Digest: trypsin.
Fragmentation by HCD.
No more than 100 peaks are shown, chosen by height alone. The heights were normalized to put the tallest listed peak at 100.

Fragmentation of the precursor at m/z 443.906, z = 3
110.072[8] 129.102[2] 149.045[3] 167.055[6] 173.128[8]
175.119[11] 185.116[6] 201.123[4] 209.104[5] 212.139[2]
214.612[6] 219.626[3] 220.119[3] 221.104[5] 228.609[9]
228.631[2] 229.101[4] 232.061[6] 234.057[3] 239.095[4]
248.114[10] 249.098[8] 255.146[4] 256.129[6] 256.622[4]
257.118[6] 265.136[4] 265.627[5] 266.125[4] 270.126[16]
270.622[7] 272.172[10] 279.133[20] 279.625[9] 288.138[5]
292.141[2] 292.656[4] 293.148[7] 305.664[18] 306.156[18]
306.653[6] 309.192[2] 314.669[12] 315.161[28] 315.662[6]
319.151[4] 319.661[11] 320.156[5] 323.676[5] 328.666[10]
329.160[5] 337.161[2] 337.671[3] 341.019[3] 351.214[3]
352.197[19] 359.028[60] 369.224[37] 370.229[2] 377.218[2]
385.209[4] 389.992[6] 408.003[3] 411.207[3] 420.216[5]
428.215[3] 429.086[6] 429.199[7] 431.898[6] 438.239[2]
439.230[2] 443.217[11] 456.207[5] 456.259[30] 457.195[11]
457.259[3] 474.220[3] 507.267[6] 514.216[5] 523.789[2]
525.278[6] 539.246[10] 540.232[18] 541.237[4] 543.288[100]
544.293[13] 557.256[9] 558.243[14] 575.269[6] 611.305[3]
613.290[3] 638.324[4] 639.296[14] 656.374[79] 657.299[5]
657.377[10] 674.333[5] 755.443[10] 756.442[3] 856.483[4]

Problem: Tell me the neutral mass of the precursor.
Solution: 1328.696 Da, calculated as (m/z − 1.00728) × 3.

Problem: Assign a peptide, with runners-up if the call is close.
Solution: QHAHTVLSSPPR
Confidence: very strong, 99%

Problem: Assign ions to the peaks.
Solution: 110.072 is H immonium; 173.128 is internal TV-CO; 175.119 is y1+; 185.116 is y3++; 201.123 is internal TV; 209.104 is internal HA; 219.626 is y4-H2O++; 220.119 is y4-NH3++; 228.609 is b4-H2O++; 228.631 is y4++; 229.101 is b4-NH3++; 248.114 is b2-H2O+; 249.098 is b2-NH3+; 255.146 is y2-NH3+; 266.125 is b2+; 272.172 is y2+; 279.133 is b5-H2O++; 279.625 is b5-NH3++; 288.138 is b5++; 319.151 is b3-H2O+; 328.666 is b6-H2O++; 329.160 is b6-NH3++; 337.161 is b3+; 337.671 is b6++; 351.214 is y3-H2O+; 352.197 is y3-NH3+; 369.224 is y3+; 370.229 is y3+ isotope; 385.209 is b7-H2O++; 439.230 is y4-NH3+; 456.207 is b4-H2O+; 456.259 is y4+; 457.195 is b4-NH3+; 457.259 is y4+ isotope; 474.220 is b4+; 523.789 is y10-H2O++; 525.278 is y5-H2O+; 543.288 is y5+; 544.293 is y5+ isotope; 557.256 is b5-H2O+; 558.243 is b5-NH3+; 575.269 is b5+; 656.374 is y6+; 657.377 is y6+ isotope; 674.333 is b6+; 755.443 is y7+; 756.442 is y7+ isotope; 856.483 is y8+

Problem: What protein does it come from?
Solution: Zinc finger protein 704 (ZNF704, Q6ZNC4), residues 359 to 370.

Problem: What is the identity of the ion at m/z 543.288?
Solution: m/z 543.288 is labelled y5+, which refers to the last 5 residues (SSPPR), charge 1+.

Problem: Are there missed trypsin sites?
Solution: No.